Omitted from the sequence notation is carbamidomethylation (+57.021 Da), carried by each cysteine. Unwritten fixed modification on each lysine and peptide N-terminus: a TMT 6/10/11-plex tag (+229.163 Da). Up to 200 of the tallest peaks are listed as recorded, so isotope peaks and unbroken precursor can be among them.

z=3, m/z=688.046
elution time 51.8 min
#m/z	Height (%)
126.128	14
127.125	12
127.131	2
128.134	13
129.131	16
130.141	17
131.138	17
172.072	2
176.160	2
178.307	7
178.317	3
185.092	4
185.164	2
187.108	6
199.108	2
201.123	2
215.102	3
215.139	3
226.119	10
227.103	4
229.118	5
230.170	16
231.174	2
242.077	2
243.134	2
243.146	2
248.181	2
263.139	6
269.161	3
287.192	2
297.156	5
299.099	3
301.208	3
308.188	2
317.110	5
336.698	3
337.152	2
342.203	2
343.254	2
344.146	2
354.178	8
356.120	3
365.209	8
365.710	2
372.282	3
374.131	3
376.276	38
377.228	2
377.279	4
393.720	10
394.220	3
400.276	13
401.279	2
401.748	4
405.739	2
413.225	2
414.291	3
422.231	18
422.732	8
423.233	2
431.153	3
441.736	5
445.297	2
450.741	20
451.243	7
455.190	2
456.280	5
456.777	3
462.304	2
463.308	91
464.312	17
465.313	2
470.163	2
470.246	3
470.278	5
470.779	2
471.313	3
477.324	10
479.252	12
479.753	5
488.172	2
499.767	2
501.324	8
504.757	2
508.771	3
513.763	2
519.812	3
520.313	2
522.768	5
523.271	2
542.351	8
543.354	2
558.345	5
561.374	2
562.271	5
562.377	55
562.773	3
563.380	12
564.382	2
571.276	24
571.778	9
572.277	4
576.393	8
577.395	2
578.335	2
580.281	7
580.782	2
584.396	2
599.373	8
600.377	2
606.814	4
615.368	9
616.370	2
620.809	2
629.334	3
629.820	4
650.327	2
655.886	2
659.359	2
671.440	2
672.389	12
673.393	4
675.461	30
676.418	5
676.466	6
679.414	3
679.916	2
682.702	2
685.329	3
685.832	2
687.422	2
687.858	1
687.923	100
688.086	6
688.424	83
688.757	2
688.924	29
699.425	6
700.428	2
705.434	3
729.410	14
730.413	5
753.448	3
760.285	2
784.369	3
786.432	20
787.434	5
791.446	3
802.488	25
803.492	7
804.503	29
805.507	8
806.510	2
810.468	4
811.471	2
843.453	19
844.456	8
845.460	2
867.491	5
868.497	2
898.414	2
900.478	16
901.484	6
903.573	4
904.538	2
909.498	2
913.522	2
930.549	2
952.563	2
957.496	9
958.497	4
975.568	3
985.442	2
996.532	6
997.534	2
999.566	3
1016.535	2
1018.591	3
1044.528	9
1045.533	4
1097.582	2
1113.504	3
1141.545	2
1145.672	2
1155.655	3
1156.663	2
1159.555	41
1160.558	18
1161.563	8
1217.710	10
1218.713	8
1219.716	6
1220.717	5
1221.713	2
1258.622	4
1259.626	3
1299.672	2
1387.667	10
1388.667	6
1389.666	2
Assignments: 126.128: tag reporter, 127.125: tag reporter, 127.131: tag reporter, 128.134: tag reporter, 129.131: tag reporter, 130.141: tag reporter, 131.138: tag reporter, 172.072: internal GGG, 187.108: internal VS, 201.123: internal VT, 215.102: internal DV, 215.139: internal EL-CO, 229.118: internal VE, 230.170: cleaved tag, 231.174: cleaved tag M+1, 243.134: internal EL, 301.208: b(1), 317.110: internal GGSD, 342.203: internal VEL, 344.146: internal DVE, 372.282: a(2), 376.276: y(1), 377.279: y(1) M+1, 400.276: b(2), 401.279: b(2) M+1, 445.297: y(2)-H2O, 463.308: y(2), 464.312: y(2) M+1, 465.313: y(2) M+2, 501.324: b(3), 558.345: b(4), 562.377: y(3), 563.380: y(3) M+1, 564.382: y(3) M+2, 615.368: b(5), 616.370: b(5) M+1, 672.389: b(6), 673.393: b(6) M+1, 675.461: y(4), 676.466: y(4) M+1, 729.410: b(7), 730.413: b(7) M+1, 786.432: b(8), 787.434: b(8) M+1, 804.503: y(5), 805.507: y(5) M+1, 806.510: y(5) M+2, 843.453: b(9), 844.456: b(9) M+1, 845.460: b(9) M+2, 900.478: b(10), 901.484: b(10) M+1, 903.573: y(6), 957.496: b(11), 958.497: b(11) M+1, 1016.535: a(12), 1018.591: y(7), 1044.528: b(12), 1045.533: b(12) M+1, 1141.545: b(13)-H2O, 1159.555: b(13), 1160.558: b(13) M+1, 1161.563: b(13) M+2, 1258.622: b(14), 1259.626: b(14) M+1, 1387.667: b(15), 1388.667: b(15) M+1, 1389.666: b(15) M+2
Candidate sequences:
#1 AVTGGGGGGGGSDVELVSK, high, 99%
Modifications: only the fixed ones
Matched intensity: 49%
Bonds covered: 18 of 18
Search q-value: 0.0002

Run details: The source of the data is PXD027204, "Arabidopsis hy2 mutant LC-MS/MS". Species: Arabidopsis thaliana. Experimental condition: strain: Col-4; material: seedlings; genotype: wild type; medium: half-strength Murashige and Skoog, 1% sucrose, agar; fraction: 5. Digestion: trypsin. The peptide ions were fragmented by HCD; the mass spectrometer was Orbitrap Fusion Lumos.